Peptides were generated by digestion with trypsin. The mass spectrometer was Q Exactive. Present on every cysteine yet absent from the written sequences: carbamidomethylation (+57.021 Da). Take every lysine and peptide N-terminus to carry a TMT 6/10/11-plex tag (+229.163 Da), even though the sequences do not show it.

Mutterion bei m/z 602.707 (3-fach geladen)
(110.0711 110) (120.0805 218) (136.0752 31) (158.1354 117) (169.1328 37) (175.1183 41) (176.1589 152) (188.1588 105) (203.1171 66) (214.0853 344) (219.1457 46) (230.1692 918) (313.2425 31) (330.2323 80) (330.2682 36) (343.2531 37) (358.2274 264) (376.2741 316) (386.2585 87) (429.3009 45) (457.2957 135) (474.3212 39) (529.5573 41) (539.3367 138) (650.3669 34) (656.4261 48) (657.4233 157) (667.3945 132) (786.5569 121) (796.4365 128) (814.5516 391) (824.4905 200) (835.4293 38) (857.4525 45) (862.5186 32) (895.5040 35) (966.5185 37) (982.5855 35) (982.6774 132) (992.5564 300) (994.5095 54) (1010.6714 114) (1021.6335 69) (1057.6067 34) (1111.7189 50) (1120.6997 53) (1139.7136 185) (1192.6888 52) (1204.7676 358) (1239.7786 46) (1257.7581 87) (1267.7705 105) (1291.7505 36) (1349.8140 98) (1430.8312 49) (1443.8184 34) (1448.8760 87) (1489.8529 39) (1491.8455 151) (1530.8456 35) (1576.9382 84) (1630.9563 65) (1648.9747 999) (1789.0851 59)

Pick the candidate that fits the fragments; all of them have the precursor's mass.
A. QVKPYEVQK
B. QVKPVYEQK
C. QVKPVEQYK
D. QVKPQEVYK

Candidate C, QVKPVEQYK. Looking at matched b and y ions, we get 9 for A, 11 for B, 15 for C and 11 for D.

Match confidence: 99%
Peak annotations: 376.2741 [y1], 539.3367 [y2], 667.3945 [y3], 796.4365 [y4], 895.5040 [y5], 992.5564 [y6], 1349.8140 [y7], 1448.8760 [y8], 358.2274 [b1], 457.2957 [b2], 814.5516 [b3], 1010.6714 [b5], 1139.7136 [b6], 1267.7705 [b7], 1430.8312 [b8], 650.3669 [y3-NH3], 330.2323 [a1], 429.3009 [a2], 786.5569 [a3], 982.6774 [a5], 1111.7189 [a6], 1239.7786 [a7], 136.0752 [immonium Y], 230.1692 [intact tag]